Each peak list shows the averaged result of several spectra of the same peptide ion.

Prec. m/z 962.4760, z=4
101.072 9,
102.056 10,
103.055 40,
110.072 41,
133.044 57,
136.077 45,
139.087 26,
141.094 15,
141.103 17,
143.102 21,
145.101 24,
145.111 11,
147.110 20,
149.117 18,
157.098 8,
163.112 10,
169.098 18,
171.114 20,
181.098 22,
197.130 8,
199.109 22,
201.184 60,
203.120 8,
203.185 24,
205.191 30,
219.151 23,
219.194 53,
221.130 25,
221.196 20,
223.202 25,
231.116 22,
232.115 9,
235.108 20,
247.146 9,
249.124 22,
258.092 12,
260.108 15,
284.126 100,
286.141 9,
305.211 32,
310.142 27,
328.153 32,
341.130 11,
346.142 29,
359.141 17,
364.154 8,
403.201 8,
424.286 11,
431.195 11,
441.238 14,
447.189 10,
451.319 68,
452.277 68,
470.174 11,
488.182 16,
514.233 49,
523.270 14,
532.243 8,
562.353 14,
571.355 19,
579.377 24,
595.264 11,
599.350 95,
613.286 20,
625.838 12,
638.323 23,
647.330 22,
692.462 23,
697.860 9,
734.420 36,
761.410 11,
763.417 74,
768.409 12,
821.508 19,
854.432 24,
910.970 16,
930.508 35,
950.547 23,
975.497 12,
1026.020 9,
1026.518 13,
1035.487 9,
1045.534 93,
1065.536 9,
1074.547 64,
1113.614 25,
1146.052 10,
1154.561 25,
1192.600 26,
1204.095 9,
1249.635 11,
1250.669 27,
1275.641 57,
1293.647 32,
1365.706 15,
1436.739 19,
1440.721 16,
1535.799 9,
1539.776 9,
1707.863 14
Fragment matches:
451.32 y1 +K[iTRAQ8plex]
579.38 y2 +Q
692.46 y3 +L
821.51 y4 +E
950.55 y5 +E
1113.61 y6 +Y
1250.67 y7 +H
625.84 y7 2+
1365.71 y8 +D
1436.74 y9 +A
1535.80 y10 +V
768.41 y10 2+
1707.86 y12 +GD
854.43 y12 2+
910.97 y13 2+ +L
975.50 y14 2+ +E
1026.02 y15 2+ +T
1074.55 y16 2+ +P
1154.56 y17 2+ +C[Carbamidomethyl]
1204.10 y18 2+ +V
452.28 b1 +[iTRAQ8plex]-F
599.35 b2 +F
930.51 b5 +YPA
1045.53 b6 +D
1192.60 b7 +F
1293.65 b8 +T
1440.72 b9 +F
1539.78 b10 +V
562.35 y2-NH3
1065.54 y16-H2O 2+
1146.05 y17-NH3 2+
1275.64 b8-H2O
424.29 a1
571.36 a2
734.42 a3
141.10 PA-CO internal
169.10 PA internal
171.11 LG internal
181.10 PT-H2O internal
199.11 PT internal
219.15 FV-CO internal
221.13 FT-CO internal
231.12 FT-H2O internal
232.12 VC[Carbamidomethyl]-CO internal
247.15 FV internal
249.12 FT internal
258.09 C[Carbamidomethyl]P internal
260.11 VC[Carbamidomethyl] internal
284.13 PAD internal
286.14 LGD internal
310.14 PTE-H2O internal
328.15 PTE internal
341.13 C[Carbamidomethyl]PT-H2O internal
346.14 DFT-H2O internal
359.14 C[Carbamidomethyl]PT internal
364.15 DFT internal
431.20 PADF internal
441.24 PTEL internal
447.19 YPAD internal
488.18 C[Carbamidomethyl]PTE internal
532.24 PADFT internal
613.29 PTELGD internal
101.07 Imm-Q
102.06 Imm-E
110.07 Imm-H
133.04 Imm-C(cam)
136.08 Imm-Y
305.21 intact tag
1026.52 y15 2+ 13C
Match: [iTRAQ8plex]-FFYPADFTFVC[Carbamidomethyl]PTELGDVADHYEELQK[iTRAQ8plex]
Confidence: 0.99
PTMs: an iTRAQ 8-plex tag on the N-terminus, carbamidomethylation on C11 and an iTRAQ 8-plex tag on K27
Formula: C165[13C]14H256N38[15N]2O52S
Monoisotopic mass: 3845.8748 Da

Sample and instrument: The sample material stems from Escherichia coli. For these spectra the fragmentation method was HCD.